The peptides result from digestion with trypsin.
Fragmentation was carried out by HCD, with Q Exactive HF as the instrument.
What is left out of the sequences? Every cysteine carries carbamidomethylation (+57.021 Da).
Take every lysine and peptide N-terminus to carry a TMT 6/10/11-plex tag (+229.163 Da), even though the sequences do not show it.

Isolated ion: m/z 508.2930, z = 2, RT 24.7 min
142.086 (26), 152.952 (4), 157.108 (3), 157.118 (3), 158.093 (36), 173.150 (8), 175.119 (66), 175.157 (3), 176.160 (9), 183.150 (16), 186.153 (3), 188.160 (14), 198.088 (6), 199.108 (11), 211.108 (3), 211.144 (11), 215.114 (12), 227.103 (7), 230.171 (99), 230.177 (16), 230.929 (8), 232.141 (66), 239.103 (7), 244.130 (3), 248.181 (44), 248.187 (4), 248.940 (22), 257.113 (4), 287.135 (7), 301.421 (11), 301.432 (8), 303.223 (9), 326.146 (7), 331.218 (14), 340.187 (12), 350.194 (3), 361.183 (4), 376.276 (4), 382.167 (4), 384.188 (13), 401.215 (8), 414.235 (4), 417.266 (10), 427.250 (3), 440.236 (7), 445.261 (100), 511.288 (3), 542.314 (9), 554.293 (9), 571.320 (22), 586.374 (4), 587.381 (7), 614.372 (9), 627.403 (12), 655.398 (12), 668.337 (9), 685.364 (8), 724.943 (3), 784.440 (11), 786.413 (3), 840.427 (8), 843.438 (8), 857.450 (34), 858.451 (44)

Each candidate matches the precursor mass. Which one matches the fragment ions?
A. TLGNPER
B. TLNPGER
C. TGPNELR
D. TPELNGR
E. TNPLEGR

TNPLEGR, candidate E. The b and y ions that match come to 4 for A, 5 for B, 3 for C, 5 for D and 10 for E.

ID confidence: 0.99
Fragment ions: 157.108 [y1-H2O], 158.093 [y1-NH3], 175.119 [y1], 183.150 [PL-CO internal], 211.144 [PL internal], 215.114 [y2-NH3], 230.171 [intact tag], 232.141 [y2], 303.223 [a1], 331.218 [b1], 340.187 [PLE internal], 361.183 [y3], 417.266 [a2], 427.250 [b2-H2O], 445.261 [b2], 542.314 [b3], 554.293 [y5-NH3], 571.320 [y5], 627.403 [a4], 655.398 [b4], 668.337 [y6-NH3], 685.364 [y6], 784.440 [b5]